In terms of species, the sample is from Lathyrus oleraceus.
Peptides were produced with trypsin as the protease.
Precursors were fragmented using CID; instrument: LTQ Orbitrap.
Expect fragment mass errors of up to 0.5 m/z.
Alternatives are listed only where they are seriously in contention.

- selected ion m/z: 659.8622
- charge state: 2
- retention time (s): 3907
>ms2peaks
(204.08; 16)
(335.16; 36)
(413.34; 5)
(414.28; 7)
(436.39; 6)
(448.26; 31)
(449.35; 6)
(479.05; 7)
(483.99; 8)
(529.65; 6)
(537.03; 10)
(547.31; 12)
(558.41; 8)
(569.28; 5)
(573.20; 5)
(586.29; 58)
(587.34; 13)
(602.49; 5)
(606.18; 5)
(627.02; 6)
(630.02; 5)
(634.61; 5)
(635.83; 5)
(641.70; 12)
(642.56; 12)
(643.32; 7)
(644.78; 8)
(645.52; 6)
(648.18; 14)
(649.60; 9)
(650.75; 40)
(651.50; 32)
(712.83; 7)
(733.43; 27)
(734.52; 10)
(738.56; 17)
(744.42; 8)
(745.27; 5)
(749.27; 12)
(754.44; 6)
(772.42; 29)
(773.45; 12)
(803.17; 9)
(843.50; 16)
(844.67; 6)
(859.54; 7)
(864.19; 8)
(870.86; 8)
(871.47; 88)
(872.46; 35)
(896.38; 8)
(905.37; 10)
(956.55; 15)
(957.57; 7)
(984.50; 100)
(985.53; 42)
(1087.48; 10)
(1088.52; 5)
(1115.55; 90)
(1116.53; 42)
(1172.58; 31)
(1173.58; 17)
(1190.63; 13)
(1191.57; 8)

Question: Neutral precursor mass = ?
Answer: First m/z − 1.00728, then × 2: 1317.710 Da.

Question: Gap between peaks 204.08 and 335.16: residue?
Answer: Gap of 131.08 observed, consistent with residue mass 131.04 for methionine (M).

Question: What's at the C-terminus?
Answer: Lysine, written K.

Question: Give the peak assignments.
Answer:
m/z 204.08: y2 +GK
m/z 335.16: y3 +M
m/z 448.26: y4 +L
m/z 547.31: y5 +V
m/z 733.43: y7 +SV
m/z 905.37: y9 +GD
m/z 414.28: b4
m/z 586.29: b6 +GD
m/z 772.42: b8 +SV
m/z 871.47: b9 +V
m/z 984.50: b10 +L
m/z 1115.55: b11 +M
m/z 1172.58: b12 +G
m/z 569.28: b6-NH3
m/z 754.44: b8-H2O
m/z 744.42: a8
m/z 956.55: a10
m/z 650.75: precursor-H2O 2+
m/z 449.35: y4 isotope
m/z 587.34: b6 isotope
m/z 734.52: y7 isotope
m/z 773.45: b8 isotope
m/z 872.46: b9 isotope
m/z 985.53: b10 isotope
m/z 1116.53: b11 isotope
m/z 1173.58: b12 isotope

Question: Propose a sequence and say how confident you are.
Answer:
1) SGLRGDSVVLMGK (very strong)

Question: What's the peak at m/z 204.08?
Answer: The peak at m/z 204.08 is y2: the last 2 residues (GK), charge 1+.